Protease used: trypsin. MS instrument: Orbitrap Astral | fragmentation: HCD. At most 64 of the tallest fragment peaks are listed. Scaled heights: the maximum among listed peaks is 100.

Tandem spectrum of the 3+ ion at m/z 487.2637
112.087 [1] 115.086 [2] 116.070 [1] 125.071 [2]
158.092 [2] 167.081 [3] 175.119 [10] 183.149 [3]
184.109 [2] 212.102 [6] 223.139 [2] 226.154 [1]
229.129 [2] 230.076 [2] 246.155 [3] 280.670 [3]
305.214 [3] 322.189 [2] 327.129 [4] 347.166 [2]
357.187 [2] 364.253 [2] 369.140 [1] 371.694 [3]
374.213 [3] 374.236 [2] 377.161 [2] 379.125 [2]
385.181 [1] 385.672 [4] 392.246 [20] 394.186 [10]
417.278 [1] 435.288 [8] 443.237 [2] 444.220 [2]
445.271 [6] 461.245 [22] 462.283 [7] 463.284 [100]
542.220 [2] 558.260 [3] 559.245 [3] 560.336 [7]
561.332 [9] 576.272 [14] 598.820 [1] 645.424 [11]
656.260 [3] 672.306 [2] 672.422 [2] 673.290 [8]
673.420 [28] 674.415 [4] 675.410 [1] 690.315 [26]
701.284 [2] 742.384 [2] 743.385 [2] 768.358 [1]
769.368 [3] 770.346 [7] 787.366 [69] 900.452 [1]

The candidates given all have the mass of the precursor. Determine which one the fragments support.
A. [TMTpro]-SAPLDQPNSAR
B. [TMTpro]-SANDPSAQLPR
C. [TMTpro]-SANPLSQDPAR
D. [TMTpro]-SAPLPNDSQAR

Answer: D ([TMTpro]-SAPLPNDSQAR). In terms of matched b and y ions, the counts are 9 for A, 3 for B, 4 for C and 13 for D.

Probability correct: 99%
Interpreted peaks: y(1) at 175.119 | y(2) at 246.155 | y(3) at 374.213 | y(4) at 461.245 | y(5) at 576.272 | y(6) at 690.315 | y(7) at 787.366 | y(7)^2+ at 394.186 | y(8) at 900.452 | b(1) at 392.246 | b(2) at 463.284 | b(3) at 560.336 | b(4) at 673.420 | y(1)-NH3 at 158.092 | y(2)-NH3 at 229.129 | y(3)-NH3 at 357.187 | y(4)-H2O at 443.237 | y(4)-NH3 at 444.220 | y(5)-H2O at 558.260 | y(5)-NH3 at 559.245 | y(6)-H2O at 672.306 | y(6)-NH3 at 673.290 | y(7)-NH3 at 770.346 | y(7)-H2O^2+ at 385.181 | y(7)-NH3^2+ at 385.672 | b(2)-H2O at 445.271 | a(1) at 364.253 | a(2) at 435.288 | a(4) at 645.424 | internal PN-CO at 184.109 | internal PN at 212.102 | internal ND at 230.076 | internal PND at 327.129 | internal PNDSQ at 542.220 | imm. R-NH3 at 112.087 | tag ion at 305.214